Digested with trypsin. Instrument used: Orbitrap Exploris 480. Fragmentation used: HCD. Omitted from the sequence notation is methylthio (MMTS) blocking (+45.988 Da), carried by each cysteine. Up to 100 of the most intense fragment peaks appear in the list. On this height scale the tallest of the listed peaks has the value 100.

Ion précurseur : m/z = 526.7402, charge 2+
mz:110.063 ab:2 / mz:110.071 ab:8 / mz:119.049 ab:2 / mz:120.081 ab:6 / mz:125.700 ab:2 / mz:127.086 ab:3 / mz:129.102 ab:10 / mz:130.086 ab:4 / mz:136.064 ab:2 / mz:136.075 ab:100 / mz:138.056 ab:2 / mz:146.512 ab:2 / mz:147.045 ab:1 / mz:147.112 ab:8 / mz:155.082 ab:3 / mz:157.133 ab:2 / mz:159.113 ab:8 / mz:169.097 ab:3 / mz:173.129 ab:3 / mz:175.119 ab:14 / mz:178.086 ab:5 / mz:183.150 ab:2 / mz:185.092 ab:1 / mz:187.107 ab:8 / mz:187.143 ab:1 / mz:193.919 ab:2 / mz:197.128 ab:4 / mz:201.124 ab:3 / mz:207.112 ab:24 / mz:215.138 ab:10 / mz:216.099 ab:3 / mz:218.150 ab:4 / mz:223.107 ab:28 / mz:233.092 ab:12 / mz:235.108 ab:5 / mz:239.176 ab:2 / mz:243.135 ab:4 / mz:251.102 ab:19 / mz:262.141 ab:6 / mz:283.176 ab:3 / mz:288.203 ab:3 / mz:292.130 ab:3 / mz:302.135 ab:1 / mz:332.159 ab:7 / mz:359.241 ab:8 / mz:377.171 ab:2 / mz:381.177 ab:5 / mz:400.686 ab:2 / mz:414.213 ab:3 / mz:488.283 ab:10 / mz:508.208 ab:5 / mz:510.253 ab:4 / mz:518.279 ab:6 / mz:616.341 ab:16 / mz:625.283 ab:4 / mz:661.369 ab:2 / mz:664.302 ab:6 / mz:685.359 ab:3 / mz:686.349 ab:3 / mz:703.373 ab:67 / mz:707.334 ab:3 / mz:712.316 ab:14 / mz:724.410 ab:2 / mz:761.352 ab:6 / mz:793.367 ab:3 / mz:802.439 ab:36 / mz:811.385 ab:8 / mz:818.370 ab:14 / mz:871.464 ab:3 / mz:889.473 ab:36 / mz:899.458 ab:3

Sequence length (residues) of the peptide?
Number of residues: 10.

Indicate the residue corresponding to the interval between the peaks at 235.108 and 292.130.
The separation is 57.022, consistent with glycine (G) at residue mass 57.021.

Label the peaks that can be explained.
147.112 (y1) | 262.141 (y2) | 377.171 (y3) | 508.208 (y4) | 664.302 (y6) | 761.352 (y7) | 381.177 (y7++) | 818.370 (y8) | 235.108 (b2) | 292.130 (b3) | 129.102 (y1-H2O) | 130.086 (y1-NH3) | 400.686 (y8-H2O++) | 207.112 (a2) | 136.075 (immonium Y)

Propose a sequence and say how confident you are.
AYGPGVMDDK, 99%

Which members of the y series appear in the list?
y1, y2, y3, y4, y6, y7 and y8.

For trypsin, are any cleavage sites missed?
Count: 0.